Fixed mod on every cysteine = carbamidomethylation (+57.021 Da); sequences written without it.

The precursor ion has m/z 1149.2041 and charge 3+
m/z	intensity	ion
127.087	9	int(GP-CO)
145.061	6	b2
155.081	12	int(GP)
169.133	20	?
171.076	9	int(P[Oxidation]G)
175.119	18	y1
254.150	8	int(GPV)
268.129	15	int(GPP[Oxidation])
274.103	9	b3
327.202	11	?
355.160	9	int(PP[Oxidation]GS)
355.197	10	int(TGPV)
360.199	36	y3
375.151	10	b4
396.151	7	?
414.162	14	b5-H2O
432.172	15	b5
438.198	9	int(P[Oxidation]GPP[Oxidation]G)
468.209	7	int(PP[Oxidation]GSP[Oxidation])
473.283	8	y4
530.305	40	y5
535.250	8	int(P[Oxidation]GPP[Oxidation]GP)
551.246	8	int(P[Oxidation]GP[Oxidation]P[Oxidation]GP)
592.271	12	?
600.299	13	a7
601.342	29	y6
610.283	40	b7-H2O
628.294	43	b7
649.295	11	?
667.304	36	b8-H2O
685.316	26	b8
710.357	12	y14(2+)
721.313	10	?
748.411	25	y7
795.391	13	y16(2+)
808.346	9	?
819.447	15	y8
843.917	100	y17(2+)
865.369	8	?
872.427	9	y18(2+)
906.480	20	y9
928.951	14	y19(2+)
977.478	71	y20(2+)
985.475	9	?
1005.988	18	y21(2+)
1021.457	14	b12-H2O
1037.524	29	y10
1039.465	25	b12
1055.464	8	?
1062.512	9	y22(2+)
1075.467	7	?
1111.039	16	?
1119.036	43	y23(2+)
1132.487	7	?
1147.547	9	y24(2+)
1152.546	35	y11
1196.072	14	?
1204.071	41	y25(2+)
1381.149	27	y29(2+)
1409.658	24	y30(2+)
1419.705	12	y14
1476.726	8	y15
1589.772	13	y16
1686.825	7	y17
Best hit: SGETGPVGPP[Oxidation]GSP[Oxidation]GP[Oxidation]P[Oxidation]GPP[Oxidation]GPP[Oxidation]GPGIDMSAFAGLGQR (confidence 0.65)

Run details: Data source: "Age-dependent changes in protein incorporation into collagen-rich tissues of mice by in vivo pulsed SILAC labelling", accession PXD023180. organism=Mus musculus. Conditions of this sample: treatment: pulsed SILAC heavy lysine diet. The protein sample was treated with trypsin for digestion. Spectra were acquired by HCD fragmentation.